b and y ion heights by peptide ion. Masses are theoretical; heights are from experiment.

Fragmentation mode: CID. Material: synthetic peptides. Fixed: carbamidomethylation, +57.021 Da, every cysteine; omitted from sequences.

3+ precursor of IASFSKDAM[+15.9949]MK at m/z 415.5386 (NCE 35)
147.113   3 "y1+"
185.128   14 "b2+"
213.098   1 "y3++"
248.617   1 "y4++"
272.160   1 "b3+"
278.153   1 "y2+"
370.177   1 "y6++"
410.714   1 "b8++"
419.229   1 "b4+"
425.189   1 "y3+"
484.231   1 "b9++"
487.228   5 "y8++"
496.226   2 "y4+"
506.261   1 "b5+"
530.744   100 "y9++"
549.752   1 "b10++"
566.262   76 "y10++"
611.253   3 "y5+"
634.356   1 "b6+"
739.348   1 "y6+"
749.383   1 "b7+"
820.420   1 "b8+"
826.380   1 "y7+"

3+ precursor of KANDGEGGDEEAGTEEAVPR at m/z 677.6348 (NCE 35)
200.139   1 "b2+"
215.108   1 "b4++"
243.619   1 "b5++"
272.172   47 "y2+"
286.164   1 "y5++"
314.182   1 "b3+"
365.162   1 "b8++"
371.240   27 "y3+"
401.209   2 "y7++"
422.675   1 "b9++"
429.209   5 "b4+"
429.719   5 "y8++"
442.277   14 "y4+"
465.238   3 "y9++"
486.231   1 "b5+"
487.197   3 "b10++"
529.759   1 "y10++"
551.718   12 "b11++"
571.320   19 "y5+"
587.236   15 "b12++"
594.281   1 "y11++"
615.273   7 "b6+"
615.747   7 "b13++"
651.794   1 "y12++"
666.271   16 "b14++"
672.295   1 "b7+"
700.362   11 "y6+"
708.815   1 "y14++"
729.316   2 "b8+"
730.792   15 "b15++"
773.337   1 "y15++"
795.314   17 "b16++"
801.410   6 "y7+"
830.832   53 "b17++"
844.343   4 "b9+"
858.432   14 "y8+"
859.361   6 "y17++"
880.366   100 "b18++"
916.382   1 "y18++"
928.893   1 "b19++"
929.469   5 "y9+"
973.386   4 "b10+"
1058.511   1 "y10+"
1102.428   8 "b11+"
1173.465   6 "b12+"
1187.554   1 "y11+"
1230.487   1 "b13+"
1331.535   1 "b14+"
1460.577   1 "b15+"
1589.620   1 "b16+"

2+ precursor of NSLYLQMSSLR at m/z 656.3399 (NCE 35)
202.082   5 "b2+"
288.203   12 "y2+"
297.157   9 "y5++"
315.166   45 "b3+"
361.187   1 "y6++"
375.235   50 "y3+"
462.267   48 "y4+"
478.230   28 "b4+"
499.260   3 "y8++"
555.802   26 "y9++"
591.314   30 "b5+"
593.308   50 "y5+"
599.318   14 "y10++"
719.372   15 "b6+"
721.366   69 "y6+"
834.450   100 "y7+"
850.413   21 "b7+"
937.445   27 "b8+"
997.514   98 "y8+"
1024.477   7 "b9+"
1110.598   26 "y9+"
1137.561   5 "b10+"
1197.630   1 "y10+"